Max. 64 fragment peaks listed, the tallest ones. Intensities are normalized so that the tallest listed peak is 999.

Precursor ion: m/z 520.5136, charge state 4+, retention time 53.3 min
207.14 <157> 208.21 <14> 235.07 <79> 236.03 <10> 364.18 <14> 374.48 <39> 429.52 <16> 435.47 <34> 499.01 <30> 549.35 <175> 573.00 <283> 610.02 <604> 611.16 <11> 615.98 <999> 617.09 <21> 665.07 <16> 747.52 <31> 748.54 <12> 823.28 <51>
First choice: SFEAPEDEKDIAPFDLKK
ID confidence: probable, 90%
PTMs: none | Molecular formula: C94H143N21O32 | Share of listed intensity explained: 71% | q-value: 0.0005 | Observed mass: 2078.025 Da
Fragment annotation: [(207.14, "a2"), (235.07, "b2"), (364.18, "b3"), (374.48, "y6++"), (549.35, "y14+++"), (573.00, "y15+++"), (615.98, "y16+++"), (747.52, "y6"), (748.54, "y6 13C"), (823.28, "y14++")]

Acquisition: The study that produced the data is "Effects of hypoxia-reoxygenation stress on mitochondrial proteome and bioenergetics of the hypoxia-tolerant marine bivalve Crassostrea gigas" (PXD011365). organism=Magallana gigas. Sample conditions: material: gill mitochondria. The digestion used trypsin. MS2 fragmentation method: CID. MS2 resolution: low (0.5 m/z tolerance).